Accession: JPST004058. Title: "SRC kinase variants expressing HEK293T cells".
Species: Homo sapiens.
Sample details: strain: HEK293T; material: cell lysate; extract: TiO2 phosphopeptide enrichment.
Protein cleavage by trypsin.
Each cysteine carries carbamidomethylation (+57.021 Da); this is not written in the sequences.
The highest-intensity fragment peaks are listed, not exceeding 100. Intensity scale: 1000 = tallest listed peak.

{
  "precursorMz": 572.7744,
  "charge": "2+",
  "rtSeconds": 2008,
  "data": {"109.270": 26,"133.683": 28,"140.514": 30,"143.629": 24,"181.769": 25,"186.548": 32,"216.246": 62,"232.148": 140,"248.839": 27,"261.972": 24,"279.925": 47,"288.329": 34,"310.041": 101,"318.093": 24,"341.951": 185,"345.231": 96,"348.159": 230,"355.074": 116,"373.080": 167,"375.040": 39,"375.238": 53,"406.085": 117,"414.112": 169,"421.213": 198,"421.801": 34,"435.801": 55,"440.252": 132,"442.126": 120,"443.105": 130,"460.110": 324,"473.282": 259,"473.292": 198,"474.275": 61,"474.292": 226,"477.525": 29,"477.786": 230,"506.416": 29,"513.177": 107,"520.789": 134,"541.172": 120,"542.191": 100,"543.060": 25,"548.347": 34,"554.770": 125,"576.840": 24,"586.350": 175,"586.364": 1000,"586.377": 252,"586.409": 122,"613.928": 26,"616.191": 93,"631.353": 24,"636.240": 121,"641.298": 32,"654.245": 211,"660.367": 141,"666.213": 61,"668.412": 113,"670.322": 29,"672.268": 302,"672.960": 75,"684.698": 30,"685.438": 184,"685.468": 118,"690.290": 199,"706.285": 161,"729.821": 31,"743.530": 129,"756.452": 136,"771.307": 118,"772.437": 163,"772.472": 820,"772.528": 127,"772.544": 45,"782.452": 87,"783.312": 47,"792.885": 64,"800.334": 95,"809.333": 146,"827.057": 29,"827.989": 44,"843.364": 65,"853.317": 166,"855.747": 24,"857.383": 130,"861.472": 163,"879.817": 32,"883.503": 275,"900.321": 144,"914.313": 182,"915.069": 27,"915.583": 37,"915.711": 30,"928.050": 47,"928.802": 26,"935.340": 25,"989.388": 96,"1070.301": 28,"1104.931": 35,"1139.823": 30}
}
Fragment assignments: [(345.23, "y3"), (473.28, "y4"), (586.36, "y5"), (685.44, "y6"), (772.47, "y7"), (373.08, "b2"), (460.11, "b3"), (672.27, "b5"), (800.33, "b6"), (668.41, "y6-NH3"), (883.50, "y8-H2O"), (355.07, "b2-H2O"), (541.17, "b4-H2O"), (654.25, "b5-H2O"), (783.31, "b6-NH3")]
Call: Y(+79.97)ESVLQLGR
Conf.: confident, 99%
Close rivals: none in contention
Modifications: phosphorylation on Y1
Theoretical neutral mass: 1143.5325 Da
Precursor error: +1.5 ppm
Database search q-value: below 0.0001
Neutral mass: 1143.534 Da